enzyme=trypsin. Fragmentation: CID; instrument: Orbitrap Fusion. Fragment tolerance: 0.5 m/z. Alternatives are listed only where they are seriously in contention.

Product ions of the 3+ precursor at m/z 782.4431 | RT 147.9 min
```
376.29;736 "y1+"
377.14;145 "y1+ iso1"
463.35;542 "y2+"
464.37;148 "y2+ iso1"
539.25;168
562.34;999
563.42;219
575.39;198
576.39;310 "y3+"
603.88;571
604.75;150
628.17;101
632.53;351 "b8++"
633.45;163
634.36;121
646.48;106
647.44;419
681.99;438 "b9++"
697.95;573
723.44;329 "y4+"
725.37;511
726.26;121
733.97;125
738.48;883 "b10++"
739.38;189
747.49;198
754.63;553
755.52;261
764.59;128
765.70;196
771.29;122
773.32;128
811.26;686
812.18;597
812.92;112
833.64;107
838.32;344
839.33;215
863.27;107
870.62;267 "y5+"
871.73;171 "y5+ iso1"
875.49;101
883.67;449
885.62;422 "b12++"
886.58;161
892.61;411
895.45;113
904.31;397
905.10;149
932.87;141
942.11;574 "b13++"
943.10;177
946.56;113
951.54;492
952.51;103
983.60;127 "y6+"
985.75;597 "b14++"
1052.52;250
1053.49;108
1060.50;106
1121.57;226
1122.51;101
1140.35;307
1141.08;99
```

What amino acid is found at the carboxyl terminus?
Lysine [K].

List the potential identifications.
1. [+229.1629]-DRLEIYEDVLFFLSK[+229.1629] (prob. 0.99)

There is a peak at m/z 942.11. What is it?
The peak at m/z 942.11 is assigned to b13++, which represents the first 13 residues (DRLEIYEDVLFFL), charge 2+.